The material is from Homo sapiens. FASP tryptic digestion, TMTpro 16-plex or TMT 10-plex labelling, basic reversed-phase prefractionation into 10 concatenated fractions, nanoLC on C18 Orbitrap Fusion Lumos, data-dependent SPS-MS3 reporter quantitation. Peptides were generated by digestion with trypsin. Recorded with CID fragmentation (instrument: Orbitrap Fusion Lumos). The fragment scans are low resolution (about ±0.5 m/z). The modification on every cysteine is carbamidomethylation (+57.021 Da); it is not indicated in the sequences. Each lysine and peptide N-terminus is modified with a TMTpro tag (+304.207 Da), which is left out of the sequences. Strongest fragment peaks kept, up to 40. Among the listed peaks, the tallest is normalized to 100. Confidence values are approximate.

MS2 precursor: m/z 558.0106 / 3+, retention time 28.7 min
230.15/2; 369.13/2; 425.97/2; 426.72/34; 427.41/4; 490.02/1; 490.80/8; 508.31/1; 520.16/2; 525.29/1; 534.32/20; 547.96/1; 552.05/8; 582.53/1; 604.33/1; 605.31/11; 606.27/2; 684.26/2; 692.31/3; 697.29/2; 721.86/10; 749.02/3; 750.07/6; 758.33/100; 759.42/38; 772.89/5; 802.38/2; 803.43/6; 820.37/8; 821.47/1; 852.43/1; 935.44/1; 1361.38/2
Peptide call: KDQSPGK
Estimated probability: 99%
Mods: only the fixed ones; Molecular formula: C55[13C]21H129N13[15N]6O21; Monoisotopic mass: 1671.0137 Da; Matched intensity: 36%; Backbone bonds with an ion: 4 of 6; Source protein: Myosin-7 (MYH7, P12883); Species: Homo sapiens; Precursor neutral mass: 1671.010 Da
Fragment annotation: 426.72 b2++, 490.80 b3++, 534.32 b4++, 552.05 p-H2O+++, 605.31 y3, 606.27 y3 13C, 692.31 y4, 803.43 y5-NH3, 820.37 y5, 821.47 y5 13C, 852.43 b2, 935.44 y6